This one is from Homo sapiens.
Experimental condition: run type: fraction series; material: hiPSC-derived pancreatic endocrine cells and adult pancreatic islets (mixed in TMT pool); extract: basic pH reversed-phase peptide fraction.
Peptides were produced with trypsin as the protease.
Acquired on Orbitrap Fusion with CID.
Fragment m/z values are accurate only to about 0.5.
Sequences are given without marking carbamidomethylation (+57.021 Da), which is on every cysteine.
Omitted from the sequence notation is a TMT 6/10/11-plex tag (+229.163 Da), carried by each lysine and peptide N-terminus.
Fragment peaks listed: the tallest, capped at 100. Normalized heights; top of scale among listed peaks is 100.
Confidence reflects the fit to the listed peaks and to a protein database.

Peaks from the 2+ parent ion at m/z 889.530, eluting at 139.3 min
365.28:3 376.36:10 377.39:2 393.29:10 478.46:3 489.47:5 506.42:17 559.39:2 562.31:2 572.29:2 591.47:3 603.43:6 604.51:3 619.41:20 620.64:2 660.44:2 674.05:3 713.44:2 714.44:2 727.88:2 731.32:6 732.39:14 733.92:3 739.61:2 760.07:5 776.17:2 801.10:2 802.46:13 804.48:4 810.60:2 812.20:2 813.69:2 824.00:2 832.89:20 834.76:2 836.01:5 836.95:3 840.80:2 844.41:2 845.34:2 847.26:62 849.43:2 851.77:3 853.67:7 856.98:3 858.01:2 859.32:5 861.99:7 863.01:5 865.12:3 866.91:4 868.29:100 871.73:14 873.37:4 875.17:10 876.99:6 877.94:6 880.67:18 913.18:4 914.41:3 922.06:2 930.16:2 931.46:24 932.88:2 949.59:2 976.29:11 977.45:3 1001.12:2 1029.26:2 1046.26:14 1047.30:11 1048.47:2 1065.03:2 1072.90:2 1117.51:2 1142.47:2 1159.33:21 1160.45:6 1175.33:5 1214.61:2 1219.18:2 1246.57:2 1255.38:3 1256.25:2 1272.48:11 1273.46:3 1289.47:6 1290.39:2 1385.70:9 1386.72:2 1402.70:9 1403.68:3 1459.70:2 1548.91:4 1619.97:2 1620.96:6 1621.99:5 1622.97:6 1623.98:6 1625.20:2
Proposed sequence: YLILDEAQNIK
Probability: 0.99
Mods: only the fixed ones
Calculated monoisotopic mass: 1777.0391 Da
Backbone bonds with an ion: 10 of 10
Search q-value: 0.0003
From protein: Helicase SRCAP (SRCAP, Q6ZRS2)
Protein positions: 742-752
Measured neutral mass: 1777.045 Da
Fragment ions: b5 (847.26), y6 (931.46), y8 (1159.33), b3 (619.41), precursor-H2O++ (880.67), b2 (506.42), b4 (732.39), y7 (1046.26), y5 (802.46), y9 or b9-NH3 (1272.48), y7 13C (1047.30), b6 (976.29), b1 (393.29), y1 (376.36), b10 (1402.70), y10 (1385.70), y4 (731.32), b9 (1289.47), y8 13C (1160.45), y3 (603.43), b10 13C (1403.68), a1 (365.28), b6 13C (977.45), y10 13C (1386.72), b9 13C (1290.39), y1 13C (377.39)